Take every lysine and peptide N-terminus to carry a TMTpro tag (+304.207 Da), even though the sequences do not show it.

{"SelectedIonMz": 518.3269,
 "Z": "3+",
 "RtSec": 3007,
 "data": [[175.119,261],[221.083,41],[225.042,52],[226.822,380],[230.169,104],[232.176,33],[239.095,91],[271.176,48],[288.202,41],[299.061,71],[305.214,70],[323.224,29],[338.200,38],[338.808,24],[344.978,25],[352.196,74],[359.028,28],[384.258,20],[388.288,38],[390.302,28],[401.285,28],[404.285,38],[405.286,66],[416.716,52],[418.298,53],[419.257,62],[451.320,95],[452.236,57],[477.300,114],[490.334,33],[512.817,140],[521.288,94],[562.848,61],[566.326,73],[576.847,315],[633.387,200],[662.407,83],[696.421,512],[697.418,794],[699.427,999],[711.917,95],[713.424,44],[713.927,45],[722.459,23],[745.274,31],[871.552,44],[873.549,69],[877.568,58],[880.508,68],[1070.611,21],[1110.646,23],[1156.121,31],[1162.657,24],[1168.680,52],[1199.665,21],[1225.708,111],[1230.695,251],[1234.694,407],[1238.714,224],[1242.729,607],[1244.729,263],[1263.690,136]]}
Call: TDKAQLLR
Reliability: near certain
Mods: only the fixed ones
Precursor mass error: -0.3 ppm
Explained intensity: 17%
Cleavages seen: 6 of 7
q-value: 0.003
Precursor neutral mass: 1551.959 Da
Explained peaks:
576.847 b5^2
175.119 y1
633.387 b6^2
512.817 b4^2
477.300 b3^2
521.288 b2
305.214 whole tag
271.176 y2-NH3
288.202 y2
401.285 y3
384.258 y3-NH3

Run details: Cleaved with trypsin. Source instrument: Orbitrap Fusion Lumos.